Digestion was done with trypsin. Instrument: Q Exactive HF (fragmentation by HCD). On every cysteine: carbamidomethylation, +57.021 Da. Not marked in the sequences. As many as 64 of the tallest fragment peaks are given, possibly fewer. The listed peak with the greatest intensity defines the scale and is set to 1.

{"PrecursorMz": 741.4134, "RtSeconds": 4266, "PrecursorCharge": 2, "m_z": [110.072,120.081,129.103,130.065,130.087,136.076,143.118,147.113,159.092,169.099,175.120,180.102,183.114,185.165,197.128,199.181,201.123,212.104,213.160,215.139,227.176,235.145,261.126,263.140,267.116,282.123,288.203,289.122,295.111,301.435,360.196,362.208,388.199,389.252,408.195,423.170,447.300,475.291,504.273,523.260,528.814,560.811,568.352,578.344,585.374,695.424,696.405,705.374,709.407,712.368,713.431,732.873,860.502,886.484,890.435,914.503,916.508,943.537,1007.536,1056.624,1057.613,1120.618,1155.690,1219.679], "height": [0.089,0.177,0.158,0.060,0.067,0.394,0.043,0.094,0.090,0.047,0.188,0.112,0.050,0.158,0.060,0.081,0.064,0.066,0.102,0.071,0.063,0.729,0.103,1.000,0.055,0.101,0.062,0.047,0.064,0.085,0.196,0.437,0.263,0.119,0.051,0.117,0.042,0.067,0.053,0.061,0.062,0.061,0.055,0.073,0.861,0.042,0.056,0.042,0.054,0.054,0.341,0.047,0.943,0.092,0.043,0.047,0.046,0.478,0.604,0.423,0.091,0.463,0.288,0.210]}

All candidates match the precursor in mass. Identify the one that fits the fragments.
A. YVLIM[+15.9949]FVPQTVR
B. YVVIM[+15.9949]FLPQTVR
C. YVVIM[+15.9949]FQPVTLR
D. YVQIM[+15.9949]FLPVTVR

Candidate C. Matches among the b and y ions: 3 for A, 11 for B, 14 for C and 4 for D.

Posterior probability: 99%
Fragment annotation: b2 (263.140), y7 (860.502), y5 (585.374), a2 (235.145), y8 (1007.536), y8-CH4SO (943.537), y9 (1120.618), b3 (362.208), y9-CH4SO (1056.624), imm(Y) (136.076), y6 (713.431), y10-CH4SO (1155.690), y10 (1219.679), internal VIM[+15.9949] (360.196), y1 (175.120), imm(F) (120.081), internal VI-CO (185.165), y3 (389.252), internal M[+15.9949]FQ (423.170), internal IM[+15.9949] (261.126), internal VI (213.160), internal TL (215.139), b4 (475.291), internal VT (201.123), internal M[+15.9949]F (295.111), y9-CH4SO^2 (528.814), y2 (288.203), y9^2 (560.811), internal PV (197.128), y6-NH3 (696.405), internal M[+15.9949]F-CO (267.116), y5-NH3 (568.352), y8^2 (504.273), internal IM[+15.9949]F (408.195), internal VT-H2O (183.114), y6-H2O (695.424), a4 (447.300)